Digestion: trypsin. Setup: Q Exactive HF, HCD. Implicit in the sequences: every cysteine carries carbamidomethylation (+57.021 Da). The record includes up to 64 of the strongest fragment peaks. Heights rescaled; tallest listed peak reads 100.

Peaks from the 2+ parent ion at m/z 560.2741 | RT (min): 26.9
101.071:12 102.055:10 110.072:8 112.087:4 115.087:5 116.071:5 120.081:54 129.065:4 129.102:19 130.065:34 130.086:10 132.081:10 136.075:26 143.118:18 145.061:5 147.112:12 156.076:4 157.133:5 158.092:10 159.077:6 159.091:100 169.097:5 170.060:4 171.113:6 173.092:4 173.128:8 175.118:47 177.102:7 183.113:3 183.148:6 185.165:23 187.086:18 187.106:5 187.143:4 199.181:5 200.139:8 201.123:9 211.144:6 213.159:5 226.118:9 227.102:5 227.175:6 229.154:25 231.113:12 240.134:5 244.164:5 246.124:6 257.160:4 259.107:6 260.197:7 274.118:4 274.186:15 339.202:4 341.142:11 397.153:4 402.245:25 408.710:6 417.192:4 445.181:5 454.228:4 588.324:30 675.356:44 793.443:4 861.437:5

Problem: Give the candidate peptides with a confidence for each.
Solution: {"[Gln->pyro-Glu]-QFWSWQVR": "probable, 90%"}

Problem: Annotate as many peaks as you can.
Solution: 101.071 imm Q, 112.087 imm R-NH3, 120.081 imm F, 158.092 y1-NH3, 159.091 imm W, 175.118 y1, 231.113 a2, 246.124 int WS-CO, 257.160 y2-NH3, 259.107 b2, 274.118 int WS, 274.186 y2, 402.245 y3, 417.192 a3, 445.181 b3, 588.324 y4, 675.356 y5, 861.437 y6

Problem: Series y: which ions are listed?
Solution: y1, y2, y3, y4, y5 and y6.

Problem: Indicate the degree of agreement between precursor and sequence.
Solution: The mass error is +3.5 ppm, as the calculated m/z is 560.2722.

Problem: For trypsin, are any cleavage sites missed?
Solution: The peptide contains none.

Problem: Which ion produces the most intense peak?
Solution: m/z 159.091 is due to imm W, that is, the immonium ion of tryptophan.